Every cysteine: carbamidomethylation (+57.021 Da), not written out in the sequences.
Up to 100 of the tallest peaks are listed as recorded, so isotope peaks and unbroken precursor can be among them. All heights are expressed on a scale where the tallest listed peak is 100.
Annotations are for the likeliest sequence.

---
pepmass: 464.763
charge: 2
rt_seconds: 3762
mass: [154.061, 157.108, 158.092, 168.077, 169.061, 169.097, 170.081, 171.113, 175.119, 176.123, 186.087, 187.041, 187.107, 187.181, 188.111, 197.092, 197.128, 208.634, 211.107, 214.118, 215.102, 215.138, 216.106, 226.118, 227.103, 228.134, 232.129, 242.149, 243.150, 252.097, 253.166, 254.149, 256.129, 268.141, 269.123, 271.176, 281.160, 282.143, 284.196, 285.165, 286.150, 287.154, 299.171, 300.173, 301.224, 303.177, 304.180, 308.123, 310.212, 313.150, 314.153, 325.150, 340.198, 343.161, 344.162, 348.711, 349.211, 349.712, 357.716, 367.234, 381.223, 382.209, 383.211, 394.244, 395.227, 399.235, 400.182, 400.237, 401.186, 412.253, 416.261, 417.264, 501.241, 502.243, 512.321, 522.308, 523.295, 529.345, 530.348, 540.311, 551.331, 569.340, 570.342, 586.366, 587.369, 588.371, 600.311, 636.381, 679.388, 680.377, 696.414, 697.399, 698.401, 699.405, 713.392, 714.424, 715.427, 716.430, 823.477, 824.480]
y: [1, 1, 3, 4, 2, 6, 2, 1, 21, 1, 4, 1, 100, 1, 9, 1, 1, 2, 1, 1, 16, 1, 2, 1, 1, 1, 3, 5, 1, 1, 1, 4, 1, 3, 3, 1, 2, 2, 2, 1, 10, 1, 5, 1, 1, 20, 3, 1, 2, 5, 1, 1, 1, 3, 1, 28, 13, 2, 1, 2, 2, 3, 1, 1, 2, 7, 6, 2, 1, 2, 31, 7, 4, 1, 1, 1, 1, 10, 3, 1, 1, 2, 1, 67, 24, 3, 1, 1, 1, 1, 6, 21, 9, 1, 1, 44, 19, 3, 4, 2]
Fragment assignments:
| m/z | ion |
|---|---|
| 175.119 | y1 +R |
| 303.177 | y2 +Q |
| 416.261 | y3 +L |
| 529.345 | y4 +I |
| 586.366 | y5 +G |
| 714.424 | y6 +Q |
| 357.716 | y6^2 |
| 215.102 | b2 +DV |
| 343.161 | b3 +Q |
| 400.182 | b4 +G |
| 157.108 | y1-18 |
| 158.092 | y1-17 |
| 285.165 | y2-18 |
| 286.150 | y2-17 |
| 399.235 | y3-17 |
| 512.321 | y4-17 |
| 569.340 | y5-17 |
| 697.399 | y6-17 |
| 197.092 | b2-18 |
| 325.150 | b3-18 |
| 187.107 | a2 |
| 171.113 | internal GI |
| 186.087 | internal QG |
| 228.134 | internal VQ |
| 242.149 | internal LQ |
| 284.196 | internal GIL |
| 299.171 | internal QGI |
| 412.253 | internal QGIL |
| 176.123 | y1 isotope |
| 188.111 | a2 isotope |
| 216.106 | b2 isotope |
| 243.150 | internal LQ isotope |
| 287.154 | y2-17 isotope |
| 300.173 | internal QGI isotope |
| 304.180 | y2 isotope |
| 344.162 | b3 isotope |
| 400.237 | y3-17 isotope |
| 401.186 | b4 isotope |
| 417.264 | y3 isotope |
| 530.348 | y4 isotope |
| 570.342 | y5-17 isotope |
| 587.369 | y5 isotope |
| 588.371 | y5 2nd isotope |
| 698.401 | y6-17 isotope |
| 699.405 | y6-17 2nd isotope |
| 715.427 | y6 isotope |
| 716.430 | y6 2nd isotope |
Sequence: DVQGILQR (prob. 0.99)
Calculated mass: 927.5138 Da; Intensity explained: 78%; Protein: ATP synthase subunit beta (atpD, Q5LNP1)

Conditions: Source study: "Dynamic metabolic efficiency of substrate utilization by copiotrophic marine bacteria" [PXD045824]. Species listed for the study: Alteromonas macleodii and Ruegeria pomeroyi DSS-3. Sample details: strain: DSS-3; material: cells; medium: glucose + acetate. Cleavage enzyme: trypsin. Instrument: Orbitrap Fusion.